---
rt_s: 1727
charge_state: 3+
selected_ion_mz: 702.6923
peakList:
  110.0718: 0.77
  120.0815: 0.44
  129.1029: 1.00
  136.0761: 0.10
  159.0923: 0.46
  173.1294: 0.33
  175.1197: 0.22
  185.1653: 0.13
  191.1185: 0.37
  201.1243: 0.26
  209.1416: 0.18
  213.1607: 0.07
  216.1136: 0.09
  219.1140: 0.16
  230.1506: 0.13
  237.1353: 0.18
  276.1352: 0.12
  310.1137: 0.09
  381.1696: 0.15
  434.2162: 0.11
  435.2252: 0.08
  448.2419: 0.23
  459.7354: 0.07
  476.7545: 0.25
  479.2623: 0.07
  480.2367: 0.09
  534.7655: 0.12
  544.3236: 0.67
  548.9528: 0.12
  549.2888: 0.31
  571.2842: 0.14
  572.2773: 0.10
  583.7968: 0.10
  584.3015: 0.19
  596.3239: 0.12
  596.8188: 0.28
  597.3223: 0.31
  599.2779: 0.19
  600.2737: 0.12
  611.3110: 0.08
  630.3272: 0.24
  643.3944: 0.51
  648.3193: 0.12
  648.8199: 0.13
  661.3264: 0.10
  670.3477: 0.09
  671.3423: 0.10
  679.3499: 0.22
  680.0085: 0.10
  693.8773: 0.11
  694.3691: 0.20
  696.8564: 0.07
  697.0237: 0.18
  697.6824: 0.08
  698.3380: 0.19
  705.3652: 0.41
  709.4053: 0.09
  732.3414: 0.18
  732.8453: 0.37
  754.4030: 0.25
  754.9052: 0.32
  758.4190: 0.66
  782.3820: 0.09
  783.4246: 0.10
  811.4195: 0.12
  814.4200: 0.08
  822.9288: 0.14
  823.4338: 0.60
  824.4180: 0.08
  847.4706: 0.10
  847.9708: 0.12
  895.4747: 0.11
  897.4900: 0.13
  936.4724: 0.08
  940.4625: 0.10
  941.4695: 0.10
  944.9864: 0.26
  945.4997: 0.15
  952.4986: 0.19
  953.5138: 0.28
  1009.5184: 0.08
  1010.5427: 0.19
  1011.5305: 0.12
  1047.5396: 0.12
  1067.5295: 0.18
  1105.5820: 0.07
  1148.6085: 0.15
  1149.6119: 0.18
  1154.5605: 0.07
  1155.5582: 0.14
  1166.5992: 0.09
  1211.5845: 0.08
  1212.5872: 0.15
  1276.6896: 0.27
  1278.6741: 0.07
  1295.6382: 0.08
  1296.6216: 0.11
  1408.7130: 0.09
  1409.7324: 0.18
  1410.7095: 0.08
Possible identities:
1. AFGWHVIEVDGHDVGALQR - 99%
PTMs: none | Elemental formula: C95H140N28O27 | Calculated mass: 2105.0443 Da | Precursor mass error: +5.1 ppm | Share of listed intensity explained: 44% | Bond coverage: 14 of 18 | Taxon: Acididesulfobacillus acetoxydans | Measured neutral mass: 2105.055 Da | Order not shown by the fragments: A1-F2, G15-Q18
Identified fragments:
- immonium H, 110.0718
- immonium F, 120.0815
- immonium W, 159.0923
- y1, 175.1197
- a2, 191.1185
- b2, 219.1140
- b3, 276.1352
- internal-DGH, 310.1137
- internal-GWH, 381.1696
- y8++, 448.2419
- y9++, 476.7545
- internal-HVIE, 479.2623
- internal-GWHV, 480.2367
- y5, 544.3236
- y11++, 583.7968
- b5, 599.2779
- y6, 643.3944
- y12++, 648.3193
- y12++ isotope, 648.8199
- a6, 670.3477
- precursor-NH3+++, 697.0237
- b6, 698.3380
- b13++, 732.3414
- y14++, 754.4030
- y14++ isotope, 754.9052
- y7, 758.4190
- b7, 811.4195
- y15-NH3++, 814.4200
- y15++, 822.9288
- y8, 895.4747
- b8, 940.4625
- b8 isotope, 941.4695
- y9, 952.4986
- y10, 1067.5295
- b10, 1154.5605
- y11, 1166.5992
- b11, 1211.5845
- y12, 1295.6382
- y13, 1408.7130

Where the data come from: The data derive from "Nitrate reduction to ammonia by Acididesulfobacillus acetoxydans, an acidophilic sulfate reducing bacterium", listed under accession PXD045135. The sample was sourced from Acididesulfobacillus acetoxydans. Sample details: strain: DSM 29876; material: cells; medium: anoxic basal medium with glycerol and yeast extract; time: mid-exponential phase; treatment: sulfate as electron acceptor (20 mM sulfate). The sample was digested using trypsin. Instrument and fragmentation method: Orbitrap Exploris 480, HCD.